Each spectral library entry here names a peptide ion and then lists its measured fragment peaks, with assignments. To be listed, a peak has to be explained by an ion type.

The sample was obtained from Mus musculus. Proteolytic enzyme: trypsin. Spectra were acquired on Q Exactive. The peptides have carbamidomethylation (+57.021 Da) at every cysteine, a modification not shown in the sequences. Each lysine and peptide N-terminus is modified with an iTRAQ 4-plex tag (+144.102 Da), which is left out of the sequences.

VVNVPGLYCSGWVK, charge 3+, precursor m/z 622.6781
-----
    1043.513 (rel. int. 0.07) = y7
    880.448 (rel. int. 0.16) = y6
    823.516 (rel. int. 0.12) = b7
    720.417 (rel. int. 0.27) = y5
    710.433 (rel. int. 0.32) = b6
    633.385 (rel. int. 0.25) = y4
    576.364 (rel. int. 0.10) = y3
    556.358 (rel. int. 1.00) = b4
    528.363 (rel. int. 0.18) = a4
    457.289 (rel. int. 0.58) = b3
    390.283 (rel. int. 0.46) = y2
    343.246 (rel. int. 0.10) = b2
    305.091 (rel. int. 0.06) = int(CSG)
    291.215 (rel. int. 0.66) = y1
    268.166 (rel. int. 0.07) = int(PGL)
    244.177 (rel. int. 0.09) = b1
    216.182 (rel. int. 0.06) = a1
    159.092 (rel. int. 0.31) = imm W
    155.082 (rel. int. 0.09) = int(PG)
    145.109 (rel. int. 0.31) = intact tag
    136.076 (rel. int. 0.59) = imm Y
    133.043 (rel. int. 0.11) = imm C(cam)
-----
Estimated confidence: secure

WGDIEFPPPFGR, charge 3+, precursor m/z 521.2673
-----
    892.435 (rel. int. 0.08) = b6
    745.363 (rel. int. 0.50) = b5
    717.365 (rel. int. 0.08) = a5
    670.367 (rel. int. 0.41) = y6
    616.316 (rel. int. 0.24) = b4
    573.314 (rel. int. 0.65) = y5
    556.287 (rel. int. 0.09) = y5-NH3
    503.237 (rel. int. 0.71) = b3
    476.261 (rel. int. 0.39) = y4
    335.687 (rel. int. 0.17) = y6^2
    331.189 (rel. int. 0.07) = b1
    287.161 (rel. int. 0.29) = y5^2
    238.634 (rel. int. 0.09) = y4^2
    175.119 (rel. int. 0.18) = y1
    159.092 (rel. int. 0.18) = imm W
    145.108 (rel. int. 0.29) = intact tag
    120.081 (rel. int. 1.00) = imm F
    102.055 (rel. int. 0.08) = imm E
-----
Estimated confidence: secure

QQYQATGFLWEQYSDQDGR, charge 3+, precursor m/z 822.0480
-----
    1283.531 (rel. int. 0.19) = y10
    1181.607 (rel. int. 0.14) = b9
    1097.448 (rel. int. 0.35) = y9
    1079.440 (rel. int. 0.15) = y9-H2O
    1068.523 (rel. int. 0.33) = b8
    1040.528 (rel. int. 0.24) = a8
    968.403 (rel. int. 0.26) = y8
    951.380 (rel. int. 0.24) = y8-NH3
    921.455 (rel. int. 0.58) = b7
    903.444 (rel. int. 0.26) = b7-H2O
    864.433 (rel. int. 0.16) = b6
    846.420 (rel. int. 0.18) = b6-H2O
    840.348 (rel. int. 0.52) = y7
    763.386 (rel. int. 0.44) = b5
    692.349 (rel. int. 0.74) = b4
    677.285 (rel. int. 0.50) = y6
    664.354 (rel. int. 0.11) = a4
    590.253 (rel. int. 0.14) = y5
    564.290 (rel. int. 0.42) = b3
    536.296 (rel. int. 0.15) = a3
    475.226 (rel. int. 0.48) = y4
    458.197 (rel. int. 0.12) = y4-NH3
    401.226 (rel. int. 0.37) = b2
    316.129 (rel. int. 0.11) = int(WE)
    273.168 (rel. int. 0.19) = b1
    232.140 (rel. int. 0.94) = y2
    175.119 (rel. int. 0.21) = y1
    159.092 (rel. int. 1.00) = imm W
    158.092 (rel. int. 0.11) = y1-NH3
    145.108 (rel. int. 0.23) = intact tag
    136.076 (rel. int. 0.40) = imm Y
    120.081 (rel. int. 0.80) = imm F
-----
Estimated confidence: secure

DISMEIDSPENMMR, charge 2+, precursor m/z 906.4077
-----
    1221.524 (rel. int. 0.22) = y10
    979.396 (rel. int. 0.20) = y8
    864.368 (rel. int. 1.00) = y7
    720.338 (rel. int. 0.20) = b5
    573.287 (rel. int. 0.14) = b4-H2O
    551.242 (rel. int. 0.17) = y4
    460.253 (rel. int. 0.45) = b3
    442.243 (rel. int. 0.38) = b3-H2O
    373.222 (rel. int. 0.22) = b2
    345.225 (rel. int. 0.13) = a2
    260.136 (rel. int. 0.91) = b1
    175.119 (rel. int. 0.52) = y1
    158.093 (rel. int. 0.13) = y1-NH3
    145.109 (rel. int. 0.33) = intact tag
-----
Estimated confidence: secure